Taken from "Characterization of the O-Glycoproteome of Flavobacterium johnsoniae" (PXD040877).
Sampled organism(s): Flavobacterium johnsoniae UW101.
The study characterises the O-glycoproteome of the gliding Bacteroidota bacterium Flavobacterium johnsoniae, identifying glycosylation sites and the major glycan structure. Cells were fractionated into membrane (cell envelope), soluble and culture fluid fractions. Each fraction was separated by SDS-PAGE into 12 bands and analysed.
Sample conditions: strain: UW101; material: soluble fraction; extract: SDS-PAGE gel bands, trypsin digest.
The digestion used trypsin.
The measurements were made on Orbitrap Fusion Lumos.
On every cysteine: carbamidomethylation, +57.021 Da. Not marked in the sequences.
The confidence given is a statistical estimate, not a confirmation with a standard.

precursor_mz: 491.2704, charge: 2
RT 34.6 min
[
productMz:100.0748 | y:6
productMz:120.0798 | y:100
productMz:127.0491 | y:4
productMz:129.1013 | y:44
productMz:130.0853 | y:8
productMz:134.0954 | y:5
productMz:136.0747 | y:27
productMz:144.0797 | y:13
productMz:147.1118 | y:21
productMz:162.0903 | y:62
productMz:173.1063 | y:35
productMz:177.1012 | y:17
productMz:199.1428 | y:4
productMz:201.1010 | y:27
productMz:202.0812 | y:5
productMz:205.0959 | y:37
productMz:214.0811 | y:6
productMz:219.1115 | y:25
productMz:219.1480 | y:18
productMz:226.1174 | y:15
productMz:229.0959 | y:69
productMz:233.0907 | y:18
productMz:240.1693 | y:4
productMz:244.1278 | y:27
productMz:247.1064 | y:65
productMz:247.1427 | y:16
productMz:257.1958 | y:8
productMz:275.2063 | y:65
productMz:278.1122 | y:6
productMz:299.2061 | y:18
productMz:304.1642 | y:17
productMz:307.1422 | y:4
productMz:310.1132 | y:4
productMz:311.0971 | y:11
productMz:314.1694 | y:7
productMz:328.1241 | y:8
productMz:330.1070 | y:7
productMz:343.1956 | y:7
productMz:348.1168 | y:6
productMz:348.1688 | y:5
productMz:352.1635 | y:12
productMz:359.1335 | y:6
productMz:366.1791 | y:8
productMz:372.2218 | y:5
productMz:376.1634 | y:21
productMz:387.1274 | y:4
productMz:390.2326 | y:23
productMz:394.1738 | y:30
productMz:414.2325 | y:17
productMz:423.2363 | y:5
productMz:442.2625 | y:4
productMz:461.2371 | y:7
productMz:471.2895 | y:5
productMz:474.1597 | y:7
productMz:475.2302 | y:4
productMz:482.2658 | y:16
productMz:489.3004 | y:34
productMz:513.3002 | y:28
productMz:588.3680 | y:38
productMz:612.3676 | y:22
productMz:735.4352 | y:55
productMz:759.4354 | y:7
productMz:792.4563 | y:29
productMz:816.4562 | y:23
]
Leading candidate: (+42.01)-FGFVVDKK (85%)
Chemical formula: C48H72N10O12
Calculated mass: 980.5331 Da
Share of listed intensity explained: 71%
Bonds covered: 7 of 7
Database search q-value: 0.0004
Neutral mass: 980.526 Da
Labelled peaks:
120.0798 → immonium F
229.0959 → b2-H2O+
247.1064 → b2+
275.2063 → y2+
162.0903 → a1+
735.4352 → y6+
129.1013 → y1-H2O+
588.3680 → y5+
205.0959 → int GF
489.3004 → y4+
394.1738 → b3+
792.4563 → y7+
244.1278 → int DK
219.1115 → a2+
390.2326 → y3+
376.1634 → b3-H2O+
147.1118 → y1+
219.1480 → int FV-CO
304.1642 → int GFV
177.1012 → int GF-CO
247.1427 → int FV
482.2658 → p-H2O++
130.0853 → y1-NH3+
366.1791 → a3+
257.1958 → y2-H2O+
343.1956 → int VDK
461.2371 → int FVVD
314.1694 → int VVD
471.2895 → y4-H2O+
372.2218 → y3-H2O+
475.2302 → b4-H2O+
199.1428 → int VV
442.2625 → int VVDK